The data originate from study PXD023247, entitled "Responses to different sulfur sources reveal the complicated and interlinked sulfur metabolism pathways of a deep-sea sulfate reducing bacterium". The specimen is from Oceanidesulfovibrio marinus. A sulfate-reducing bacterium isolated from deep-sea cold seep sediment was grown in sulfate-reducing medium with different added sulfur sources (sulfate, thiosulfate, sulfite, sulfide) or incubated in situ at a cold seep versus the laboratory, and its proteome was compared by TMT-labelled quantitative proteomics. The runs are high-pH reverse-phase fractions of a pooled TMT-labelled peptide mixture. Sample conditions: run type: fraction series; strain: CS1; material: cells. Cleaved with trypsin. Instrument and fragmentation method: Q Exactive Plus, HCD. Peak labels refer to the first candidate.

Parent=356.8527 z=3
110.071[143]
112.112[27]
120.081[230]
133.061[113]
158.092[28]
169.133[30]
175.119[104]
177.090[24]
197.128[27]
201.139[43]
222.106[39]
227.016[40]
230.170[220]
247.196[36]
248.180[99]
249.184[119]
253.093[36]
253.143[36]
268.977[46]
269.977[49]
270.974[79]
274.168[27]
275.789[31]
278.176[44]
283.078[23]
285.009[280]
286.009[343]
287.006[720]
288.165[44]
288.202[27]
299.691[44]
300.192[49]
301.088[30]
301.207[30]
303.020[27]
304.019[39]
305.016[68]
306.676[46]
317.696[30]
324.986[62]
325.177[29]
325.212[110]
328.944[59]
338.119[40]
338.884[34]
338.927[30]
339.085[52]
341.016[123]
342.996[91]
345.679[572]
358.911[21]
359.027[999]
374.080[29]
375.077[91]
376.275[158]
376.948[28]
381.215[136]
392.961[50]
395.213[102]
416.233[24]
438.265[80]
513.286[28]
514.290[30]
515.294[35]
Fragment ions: imm(H) (110.071), imm(F) (120.081), y1 (133.061), whole tag (230.170), b3²⁺ (288.165), b1 (301.207), b4²⁺ (345.679), b5²⁺ (395.213), b2 (438.265)
Match: [+229.1629]-AHHDVFN (prob. 0.95)
PTMs: a TMT 6/10/11-plex tag on the N-terminus | Formula: C45[13C]4H70N13[15N]O13 | Calculated monoisotopic mass: 1067.5351 Da | Precursor error: +1.1 ppm | Share of listed intensity explained: 24% | Bonds covered: 6 of 6 | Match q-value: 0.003 | Protein: Chaperone protein ClpB (clpB, A0ABX6NDD3) | Specificity: one end was not made by the enzyme | Order taken from the database: none